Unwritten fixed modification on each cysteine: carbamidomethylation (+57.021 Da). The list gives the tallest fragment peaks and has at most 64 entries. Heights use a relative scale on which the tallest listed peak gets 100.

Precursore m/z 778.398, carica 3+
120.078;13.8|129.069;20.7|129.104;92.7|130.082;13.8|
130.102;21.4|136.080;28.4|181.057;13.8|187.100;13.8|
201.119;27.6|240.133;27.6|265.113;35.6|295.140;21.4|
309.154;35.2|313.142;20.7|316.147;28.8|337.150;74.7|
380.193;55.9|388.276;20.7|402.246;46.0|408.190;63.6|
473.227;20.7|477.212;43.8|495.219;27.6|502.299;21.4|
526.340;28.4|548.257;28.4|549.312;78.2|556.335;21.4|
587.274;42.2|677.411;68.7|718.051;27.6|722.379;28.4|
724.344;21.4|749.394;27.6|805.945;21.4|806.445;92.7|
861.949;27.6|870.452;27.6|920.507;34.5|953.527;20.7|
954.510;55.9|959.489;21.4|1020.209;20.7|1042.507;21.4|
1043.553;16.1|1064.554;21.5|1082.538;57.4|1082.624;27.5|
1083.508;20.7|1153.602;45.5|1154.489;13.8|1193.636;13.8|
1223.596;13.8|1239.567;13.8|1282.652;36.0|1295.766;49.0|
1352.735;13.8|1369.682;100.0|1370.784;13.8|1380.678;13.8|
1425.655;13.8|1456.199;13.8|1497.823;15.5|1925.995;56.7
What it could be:
#1 [Gln->pyro-Glu]-QAGPASVELKSEAEFEKFIGGR (99%)
Calculated mass: 2332.1699 Da
Matched intensity: 51%
Backbone bonds with an ion: 14 of 21
Order not fixed by the main ion series: Q1-P4, A13-E14, I19-R22
Fragment annotation:
120.078;13.8 [?]|129.069;20.7 [?]|129.104;92.7 [?]|130.082;13.8 [?]|
130.102;21.4 [?]|136.080;28.4 [?]|181.057;13.8 [?]|187.100;13.8 [?]|
201.119;27.6 [?]|240.133;27.6 [?]|265.113;35.6 [?]|295.140;21.4 [?]|
309.154;35.2 [a4]|313.142;20.7 [?]|316.147;28.8 [?]|337.150;74.7 [b4]|
380.193;55.9 [a5]|388.276;20.7 [?]|402.246;46.0 [y4]|408.190;63.6 [b5]|
473.227;20.7 [?]|477.212;43.8 [b6-H2O]|495.219;27.6 [b6]|502.299;21.4 [?]|
526.340;28.4 [?]|548.257;28.4 [?]|549.312;78.2 [y5]|556.335;21.4 [?]|
587.274;42.2 [?]|677.411;68.7 [y6]|718.051;27.6 [?]|722.379;28.4 [?]|
724.344;21.4 [?]|749.394;27.6 [y13^2+]|805.945;21.4 [y14^2+]|806.445;92.7 [y7]|
861.949;27.6 [y15-NH3^2+]|870.452;27.6 [y15^2+]|920.507;34.5 [?]|953.527;20.7 [y8]|
954.510;55.9 [y17-H2O^2+]|959.489;21.4 [?]|1020.209;20.7 [?]|1042.507;21.4 [b20-H2O^2+]|
1043.553;16.1 [?]|1064.554;21.5 [y9-H2O]|1082.538;57.4 [?]|1082.624;27.5 [?]|
1083.508;20.7 [?]|1153.602;45.5 [y10]|1154.489;13.8 [?]|1193.636;13.8 [?]|
1223.596;13.8 [?]|1239.567;13.8 [?]|1282.652;36.0 [y11]|1295.766;49.0 [?]|
1352.735;13.8 [?]|1369.682;100.0 [y12]|1370.784;13.8 [?]|1380.678;13.8 [b14]|
1425.655;13.8 [?]|1456.199;13.8 [?]|1497.823;15.5 [?]|1925.995;56.7 [y17]

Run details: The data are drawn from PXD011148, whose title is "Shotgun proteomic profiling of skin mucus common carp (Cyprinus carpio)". The biological material was derived from Cyprinus carpio. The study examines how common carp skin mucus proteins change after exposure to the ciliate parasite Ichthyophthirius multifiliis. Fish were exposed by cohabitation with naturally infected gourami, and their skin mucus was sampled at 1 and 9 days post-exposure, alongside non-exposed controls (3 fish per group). The sample: material: skin mucus; treatment: Ichthyophthirius multifiliis exposure by cohabitation; time: 9 days post-exposure; group: exposed 9 days. The protein sample was treated with trypsin for digestion. Instrument for these spectra: TripleTOF 5600.